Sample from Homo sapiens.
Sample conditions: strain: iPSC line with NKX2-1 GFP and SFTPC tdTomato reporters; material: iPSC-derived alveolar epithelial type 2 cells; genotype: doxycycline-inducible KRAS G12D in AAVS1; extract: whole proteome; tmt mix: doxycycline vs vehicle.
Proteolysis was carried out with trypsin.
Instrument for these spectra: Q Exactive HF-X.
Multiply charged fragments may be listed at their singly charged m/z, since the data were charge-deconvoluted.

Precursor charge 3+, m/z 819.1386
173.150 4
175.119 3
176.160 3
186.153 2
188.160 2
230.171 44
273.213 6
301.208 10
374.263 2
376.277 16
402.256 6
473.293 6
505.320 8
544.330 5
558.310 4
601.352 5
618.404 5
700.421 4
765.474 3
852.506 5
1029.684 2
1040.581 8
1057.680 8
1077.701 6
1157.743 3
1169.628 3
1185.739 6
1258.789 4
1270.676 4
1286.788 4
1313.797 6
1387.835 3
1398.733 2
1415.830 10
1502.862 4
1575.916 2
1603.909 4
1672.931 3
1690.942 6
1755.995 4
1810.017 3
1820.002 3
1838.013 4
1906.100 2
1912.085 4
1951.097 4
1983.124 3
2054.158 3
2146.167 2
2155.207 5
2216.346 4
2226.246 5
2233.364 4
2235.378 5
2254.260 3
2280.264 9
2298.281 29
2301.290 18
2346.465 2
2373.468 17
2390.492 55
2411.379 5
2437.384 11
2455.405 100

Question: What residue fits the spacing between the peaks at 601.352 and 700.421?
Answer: With a residue mass of 99.068, valine (V) matches the gap of 99.069.

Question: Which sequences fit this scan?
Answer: [TMT6plex]-ATAAGVK[TMT6plex]QTESTSFLEK[TMT6plex] (almost certain, 99%)

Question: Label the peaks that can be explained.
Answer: 230.17 intact tag, 273.21 a1, 301.21 b1, 374.26 a2, 376.28 y1, 402.26 b2, 473.29 b3, 505.32 y2, 544.33 b4, 601.35 b5, 618.40 y3, 700.42 b6, 765.47 y4, 852.51 y5, 1029.68 a7, 1040.58 y7, 1057.68 b7, 1157.74 a8, 1169.63 y8, 1185.74 b8, 1258.79 a9, 1270.68 y9, 1286.79 b9, 1387.84 a10, 1398.73 y10, 1415.83 b10, 1502.86 b11, 1575.92 a12, 1603.91 b12, 1672.93 b13-18, 1690.94 b13, 1756.00 y11, 1810.02 a14, 1820.00 b14-18, 1838.01 b14, 1912.09 y13, 1951.10 b15, 1983.12 y14, 2054.16 y15, 2155.21 y16, 2455.41 parent